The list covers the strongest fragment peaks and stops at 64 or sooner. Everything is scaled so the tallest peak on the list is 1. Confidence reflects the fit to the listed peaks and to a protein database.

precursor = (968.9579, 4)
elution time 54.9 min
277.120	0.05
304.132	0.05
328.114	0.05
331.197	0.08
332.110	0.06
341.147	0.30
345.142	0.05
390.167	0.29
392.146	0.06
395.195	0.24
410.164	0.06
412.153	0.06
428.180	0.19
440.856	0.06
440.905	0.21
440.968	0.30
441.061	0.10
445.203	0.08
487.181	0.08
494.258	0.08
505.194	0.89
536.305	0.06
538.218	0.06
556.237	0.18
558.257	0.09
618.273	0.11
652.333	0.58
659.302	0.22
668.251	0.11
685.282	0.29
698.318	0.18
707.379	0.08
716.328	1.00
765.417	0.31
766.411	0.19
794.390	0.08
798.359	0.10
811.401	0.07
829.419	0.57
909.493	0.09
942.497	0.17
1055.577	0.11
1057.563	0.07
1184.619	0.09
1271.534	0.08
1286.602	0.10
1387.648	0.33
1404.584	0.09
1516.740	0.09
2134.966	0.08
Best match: [Acetyl]-AFEDLETDDFTTATGHINLPENSQELLLGTYM[Oxidation]TK
Estimated confidence: low, 40%
Ion assignments:
277.120	0.05 = int. FE
304.132	0.05 = none
328.114	0.05 = none
331.197	0.08 = y_3-CH4SO
332.110	0.06 = int. TDD
341.147	0.30 = int. PEN
345.142	0.05 = int. SQE
390.167	0.29 = b_3
392.146	0.06 = int. FED
395.195	0.24 = y_3
410.164	0.06 = none
412.153	0.06 = int. TYM[Oxidation]
428.180	0.19 = int. PENS
440.856	0.06 = none
440.905	0.21 = none
440.968	0.30 = none
441.061	0.10 = none
445.203	0.08 = none
487.181	0.08 = b_4-H2O
494.258	0.08 = y_4-CH4SO
505.194	0.89 = b_4
536.305	0.06 = none
538.218	0.06 = none
556.237	0.18 = int. PENSQ
558.257	0.09 = y_4
618.273	0.11 = b_5
652.333	0.58 = y_6-CH4SO
659.302	0.22 = y_5
668.251	0.11 = none
685.282	0.29 = int. PENSQE
698.318	0.18 = y_6-H2O
707.379	0.08 = none
716.328	1.00 = y_6
765.417	0.31 = y_7-CH4SO
766.411	0.19 = none
794.390	0.08 = none
798.359	0.10 = none
811.401	0.07 = y_7-H2O
829.419	0.57 = y_7
909.493	0.09 = none
942.497	0.17 = y_8
1055.577	0.11 = y_9
1057.563	0.07 = none
1184.619	0.09 = y_10
1271.534	0.08 = none
1286.602	0.10 = none
1387.648	0.33 = none
1404.584	0.09 = none
1516.740	0.09 = none
2134.966	0.08 = none

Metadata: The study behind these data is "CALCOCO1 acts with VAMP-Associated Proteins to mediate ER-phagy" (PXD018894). Sample organism: Homo sapiens. Sample details: strain: Flp-In T-REx HEK293; material: cell lysate; genotype: stable expression of EGFP-CALCOCO1; treatment: bait: EGFP-CALCOCO1; extract: GFP immunoprecipitate. Cleavage enzyme: trypsin. How were the spectra acquired? On Q Exactive, using HCD.